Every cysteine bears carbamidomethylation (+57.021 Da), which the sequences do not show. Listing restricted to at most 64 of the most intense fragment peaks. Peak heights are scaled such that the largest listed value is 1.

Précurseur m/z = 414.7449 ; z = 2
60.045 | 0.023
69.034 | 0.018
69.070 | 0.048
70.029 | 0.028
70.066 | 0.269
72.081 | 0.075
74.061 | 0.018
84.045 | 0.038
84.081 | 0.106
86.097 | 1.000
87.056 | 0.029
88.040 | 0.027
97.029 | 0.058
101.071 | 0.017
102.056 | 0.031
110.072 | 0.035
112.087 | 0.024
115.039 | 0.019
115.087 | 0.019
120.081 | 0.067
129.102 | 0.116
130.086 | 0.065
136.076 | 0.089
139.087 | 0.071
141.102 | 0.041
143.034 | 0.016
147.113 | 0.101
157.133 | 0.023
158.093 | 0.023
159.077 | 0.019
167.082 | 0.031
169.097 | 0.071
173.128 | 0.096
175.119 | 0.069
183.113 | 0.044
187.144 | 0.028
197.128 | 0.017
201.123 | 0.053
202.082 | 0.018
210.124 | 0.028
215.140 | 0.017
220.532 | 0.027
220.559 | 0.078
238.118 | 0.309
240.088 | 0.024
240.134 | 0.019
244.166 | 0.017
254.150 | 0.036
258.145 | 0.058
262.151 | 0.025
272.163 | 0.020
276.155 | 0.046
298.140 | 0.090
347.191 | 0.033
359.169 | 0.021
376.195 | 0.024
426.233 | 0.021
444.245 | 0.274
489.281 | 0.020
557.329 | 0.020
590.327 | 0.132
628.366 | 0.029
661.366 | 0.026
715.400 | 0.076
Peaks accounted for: 147.113: y1 +K | 276.155: y2 +E | 347.191: y3 +A | 444.245: y4 +P | 557.329: y5 +L | 628.366: y6 +A | 715.400: y7 +S | 201.123: b2 +IS | 272.163: b3 +A | 129.102: y1-H2O | 130.086: y1-NH3 | 258.145: y2-H2O | 426.233: y4-H2O | 183.113: b2-H2O | 254.150: b3-H2O | 173.128: a2 | 244.166: a3 | 141.102: PA-CO internal | 159.077: SA internal | 169.097: PA internal | 298.140: PAE internal | 60.045: imm(S) | 70.066: imm(P) | 84.045: imm(E-H2O) | 84.081: imm(K-NH3) | 86.097: imm(L/I) | 102.056: imm(E)
Match: ISALPAEK, 0.99
Formula: C37H65N9O12 | Calculated mass: 827.4753 Da | Precursor error: -0.0 ppm | Share of listed intensity explained: 63% | Taxon: Plasmodium falciparum

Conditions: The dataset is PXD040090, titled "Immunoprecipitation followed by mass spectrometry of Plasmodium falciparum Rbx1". This sample is of Plasmodium falciparum 3D7 origin. Recorded for this sample: treatment: Myc-Trap immunoprecipitation; extract: anti-Myc immunoprecipitate eluate. Enzyme: trypsin. Data were collected with HCD fragmentation on Q Exactive HF.